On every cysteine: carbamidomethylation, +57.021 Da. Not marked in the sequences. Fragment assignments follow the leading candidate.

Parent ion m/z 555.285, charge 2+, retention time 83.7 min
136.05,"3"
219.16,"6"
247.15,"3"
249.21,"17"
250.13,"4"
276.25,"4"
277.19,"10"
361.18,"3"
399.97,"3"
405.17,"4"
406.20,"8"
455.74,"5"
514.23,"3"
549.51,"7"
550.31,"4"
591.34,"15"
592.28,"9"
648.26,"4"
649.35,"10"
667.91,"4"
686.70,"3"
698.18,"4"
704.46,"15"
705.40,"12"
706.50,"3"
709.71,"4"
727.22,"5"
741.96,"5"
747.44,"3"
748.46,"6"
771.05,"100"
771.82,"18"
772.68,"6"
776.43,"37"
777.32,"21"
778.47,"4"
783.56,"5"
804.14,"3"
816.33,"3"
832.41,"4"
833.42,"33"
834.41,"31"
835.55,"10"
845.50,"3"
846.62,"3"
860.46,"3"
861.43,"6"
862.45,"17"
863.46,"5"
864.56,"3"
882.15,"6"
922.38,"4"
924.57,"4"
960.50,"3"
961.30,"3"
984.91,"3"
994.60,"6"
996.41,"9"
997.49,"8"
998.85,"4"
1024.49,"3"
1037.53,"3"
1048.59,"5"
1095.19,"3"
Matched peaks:
136.05,imm. Y
249.21,a(2)
276.25,y(2)
277.19,b(2)
405.17,y(3)
406.20,b(3)
591.34,y(4)
704.46,y(5)
705.40,b(5)
706.50,b(5) isotope
833.42,y(6)
996.41,y(7)
Candidate: LYELWETR [high]
Mods: none | Chemical formula: C52H76N12O15 | Calculated mass: 1108.5553 Da | Matched intensity: 24% | Bond coverage: 6 of 7 | Order not shown by the fragments: T7-R8

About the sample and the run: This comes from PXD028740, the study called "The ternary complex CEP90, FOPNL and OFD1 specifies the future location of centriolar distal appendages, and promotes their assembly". organism=Homo sapiens. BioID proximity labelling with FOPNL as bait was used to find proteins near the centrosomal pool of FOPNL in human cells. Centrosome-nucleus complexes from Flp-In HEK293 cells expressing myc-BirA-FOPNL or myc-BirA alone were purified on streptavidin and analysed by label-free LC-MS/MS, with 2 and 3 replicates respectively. Recorded for this sample: strain: HEK293 Flp-In T-REx; material: centrosome-nucleus complexes; extract: streptavidin pull-down (BioID). Digestion enzyme: trypsin. Measured on Orbitrap Fusion (CID). Fragments were measured at unit resolution, so match them within 0.5 m/z.